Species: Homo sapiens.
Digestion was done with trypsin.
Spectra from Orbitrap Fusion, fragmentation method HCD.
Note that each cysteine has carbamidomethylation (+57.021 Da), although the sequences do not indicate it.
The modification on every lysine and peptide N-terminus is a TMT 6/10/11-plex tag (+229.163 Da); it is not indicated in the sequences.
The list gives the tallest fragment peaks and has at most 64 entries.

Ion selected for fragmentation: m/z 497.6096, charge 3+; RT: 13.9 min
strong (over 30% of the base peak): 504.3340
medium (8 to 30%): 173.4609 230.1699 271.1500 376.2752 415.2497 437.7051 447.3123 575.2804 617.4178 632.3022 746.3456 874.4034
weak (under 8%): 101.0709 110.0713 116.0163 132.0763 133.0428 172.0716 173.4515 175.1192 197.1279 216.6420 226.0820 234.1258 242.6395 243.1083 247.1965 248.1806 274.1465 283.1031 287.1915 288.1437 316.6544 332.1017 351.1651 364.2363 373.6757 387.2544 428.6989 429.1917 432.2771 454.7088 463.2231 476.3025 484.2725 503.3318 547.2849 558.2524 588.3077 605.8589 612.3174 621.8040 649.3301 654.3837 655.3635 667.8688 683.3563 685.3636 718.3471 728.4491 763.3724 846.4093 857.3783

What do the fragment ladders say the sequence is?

The precursor appears at m/z 497.6096 with charge 3+; its neutral mass is 1489.807 Da.

y series, C-terminal end first, starting from the mass of water plus a proton (19.018):
y1 376.2752: +357.2574 = K(+229.16)
y2 447.3123: +71.0371 = A
y3 504.3340: +57.0217 = G
y4 617.4178: +113.0838 = L/I
The whole peptide (MH+) lies 873.40 above the last y ion, matching an unread stretch

Reading from the N-terminal end, the b series starts at a proton (1.007):
b1 287.1915: +286.1842 = G with the terminal +229.16
b2 415.2497: +128.0582 = Q
b3 575.2804: +160.0307 = C(+57.02)
b4 632.3022: +57.0218 = G
b5 746.3456: +114.0434 = N
b6 874.4034: +128.0578 = Q

Match = GQCGNQIGAK, mass (calc.) = 1489.808 Da. The masses do not tell L from I, so that choice is not read from the ladders.

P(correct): 99%
Assigned peaks: 101.07 imm Q, 133.04 imm C(cam), 172.07 internal GN, 230.17 whole tag, 243.11 internal NQ, 287.19 b1, 332.10 internal CGN, 376.28 y1, 387.25 a2, 415.25 b2, 447.31 y2, 504.33 y3, 547.28 a3, 558.25 b3-NH3, 575.28 b3, 617.42 y4, 632.30 b4, 718.35 a5, 728.45 y5-NH3, 746.35 b5, 846.41 a6, 857.38 b6-NH3, 874.40 b6